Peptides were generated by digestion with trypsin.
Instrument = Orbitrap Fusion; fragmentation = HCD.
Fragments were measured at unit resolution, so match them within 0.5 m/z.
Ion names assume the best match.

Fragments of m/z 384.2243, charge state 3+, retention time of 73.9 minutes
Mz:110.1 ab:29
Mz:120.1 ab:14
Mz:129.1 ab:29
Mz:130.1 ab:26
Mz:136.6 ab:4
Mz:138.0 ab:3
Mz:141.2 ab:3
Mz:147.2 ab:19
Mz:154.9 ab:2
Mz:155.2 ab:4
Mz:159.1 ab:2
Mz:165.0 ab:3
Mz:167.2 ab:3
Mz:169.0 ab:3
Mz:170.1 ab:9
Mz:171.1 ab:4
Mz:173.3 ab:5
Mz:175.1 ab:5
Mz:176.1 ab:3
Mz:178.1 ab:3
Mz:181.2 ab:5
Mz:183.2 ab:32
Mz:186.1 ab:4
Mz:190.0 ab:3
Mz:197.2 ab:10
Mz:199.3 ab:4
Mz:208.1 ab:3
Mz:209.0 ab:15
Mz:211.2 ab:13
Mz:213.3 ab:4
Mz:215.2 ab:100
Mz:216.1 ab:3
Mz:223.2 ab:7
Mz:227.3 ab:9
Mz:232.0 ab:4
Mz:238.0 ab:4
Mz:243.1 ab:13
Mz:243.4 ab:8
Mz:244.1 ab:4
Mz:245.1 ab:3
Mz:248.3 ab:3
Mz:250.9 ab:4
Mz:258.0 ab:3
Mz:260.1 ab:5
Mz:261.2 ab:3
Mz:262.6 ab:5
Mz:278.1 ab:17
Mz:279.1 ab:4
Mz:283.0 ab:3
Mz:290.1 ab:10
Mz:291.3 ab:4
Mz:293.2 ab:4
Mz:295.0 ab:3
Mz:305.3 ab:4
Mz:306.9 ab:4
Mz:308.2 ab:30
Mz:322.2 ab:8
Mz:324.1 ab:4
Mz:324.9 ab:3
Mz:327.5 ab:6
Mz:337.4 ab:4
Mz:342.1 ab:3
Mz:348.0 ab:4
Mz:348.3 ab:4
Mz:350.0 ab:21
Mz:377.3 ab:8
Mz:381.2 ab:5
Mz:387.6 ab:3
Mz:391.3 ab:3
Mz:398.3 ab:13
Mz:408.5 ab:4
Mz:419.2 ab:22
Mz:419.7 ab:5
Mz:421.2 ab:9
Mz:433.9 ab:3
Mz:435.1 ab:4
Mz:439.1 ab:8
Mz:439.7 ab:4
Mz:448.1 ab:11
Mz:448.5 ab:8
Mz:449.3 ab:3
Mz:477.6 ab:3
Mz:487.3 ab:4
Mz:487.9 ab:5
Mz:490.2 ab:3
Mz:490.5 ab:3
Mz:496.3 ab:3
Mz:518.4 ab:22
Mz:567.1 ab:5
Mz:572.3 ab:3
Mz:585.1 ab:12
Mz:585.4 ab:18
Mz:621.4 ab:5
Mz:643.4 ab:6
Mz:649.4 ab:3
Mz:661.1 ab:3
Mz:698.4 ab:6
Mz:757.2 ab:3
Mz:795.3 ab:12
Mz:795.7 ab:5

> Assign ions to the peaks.
a2 at 215.2 | y1-18 at 129.1 | Imm-H at 110.1 | y6^2+ at 350.0 | y1 at 147.2 | y5 at 585.4 | y2 at 278.1 | y7^2+ at 398.3 | b2 at 243.1 | y7 at 795.3 | y4 at 448.1 | b4^2+ at 227.3 | y3 at 377.3 | y6 at 698.4

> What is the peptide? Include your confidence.
LEIPLHAVMK (confident)

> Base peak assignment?
At m/z 215.2 the ion is a2, which denotes the first 2 residues (LE), charge 1+, minus CO.

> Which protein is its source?
6-phosphofructo-2-kinase domain-containing protein (AB1Y20_020485, A0AB34JXP8), residues 603 to 612.